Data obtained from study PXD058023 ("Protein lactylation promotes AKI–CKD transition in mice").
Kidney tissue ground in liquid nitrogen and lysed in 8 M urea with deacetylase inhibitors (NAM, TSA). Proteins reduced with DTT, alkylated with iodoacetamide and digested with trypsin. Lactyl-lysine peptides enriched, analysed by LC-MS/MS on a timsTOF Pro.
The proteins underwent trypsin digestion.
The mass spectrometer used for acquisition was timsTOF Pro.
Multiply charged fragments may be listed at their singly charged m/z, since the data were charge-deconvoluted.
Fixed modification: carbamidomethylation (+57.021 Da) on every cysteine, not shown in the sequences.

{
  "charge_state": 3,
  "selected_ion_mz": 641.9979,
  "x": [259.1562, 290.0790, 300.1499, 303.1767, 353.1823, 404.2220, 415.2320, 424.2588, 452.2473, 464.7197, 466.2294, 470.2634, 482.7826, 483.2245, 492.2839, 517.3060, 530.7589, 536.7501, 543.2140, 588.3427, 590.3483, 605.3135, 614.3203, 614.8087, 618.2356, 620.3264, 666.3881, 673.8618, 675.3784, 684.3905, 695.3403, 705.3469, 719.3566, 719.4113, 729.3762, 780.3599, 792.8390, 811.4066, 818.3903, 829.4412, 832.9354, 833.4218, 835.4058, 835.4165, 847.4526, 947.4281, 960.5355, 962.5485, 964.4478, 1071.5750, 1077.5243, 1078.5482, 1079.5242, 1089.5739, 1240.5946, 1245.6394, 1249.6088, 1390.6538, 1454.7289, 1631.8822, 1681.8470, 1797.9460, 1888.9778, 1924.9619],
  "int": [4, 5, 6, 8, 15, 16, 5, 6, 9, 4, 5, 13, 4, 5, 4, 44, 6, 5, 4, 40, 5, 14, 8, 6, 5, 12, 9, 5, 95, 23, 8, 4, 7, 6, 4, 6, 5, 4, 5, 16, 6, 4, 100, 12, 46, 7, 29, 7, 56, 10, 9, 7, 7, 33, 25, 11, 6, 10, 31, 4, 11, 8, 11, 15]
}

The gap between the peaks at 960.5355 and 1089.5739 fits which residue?
The residue mass of glutamate (E) is 129.0426, which matches the gap of 129.0384.

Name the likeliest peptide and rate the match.
EIGAVK[hydroxyisobutyryl]YLECSALTQR
Posterior probability: 90%

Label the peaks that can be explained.
259.1562 (y4++), 290.0790 (internal-EC), 300.1499 (b3), 303.1767 (y2), 353.1823 (b4-H2O), 404.2220 (y3), 452.2473 (b5-H2O), 470.2634 (b5), 517.3060 (y4), 530.7589 (y9-NH3++), 588.3427 (y5), 590.3483 (internal-VK[hydroxyisobutyryl]YL), 620.3264 (internal-K[hydroxyisobutyryl]YLE), 666.3881 (b6-H2O), 675.3784 (y6), 684.3905 (b6), 695.3403 (b12-H2O++), 719.3566 (y11-NH3++), 811.4066 (b14++), 829.4412 (b7-H2O), 835.4058 (y7), 847.4526 (b7), 947.4281 (y8-NH3), 960.5355 (b8), 964.4478 (y8), 1071.5750 (b9-H2O), 1077.5243 (y9), 1089.5739 (b9), 1240.5946 (y10), 1249.6088 (b10), 1390.6538 (b12-NH3), 1454.7289 (y11), 1681.8470 (y14)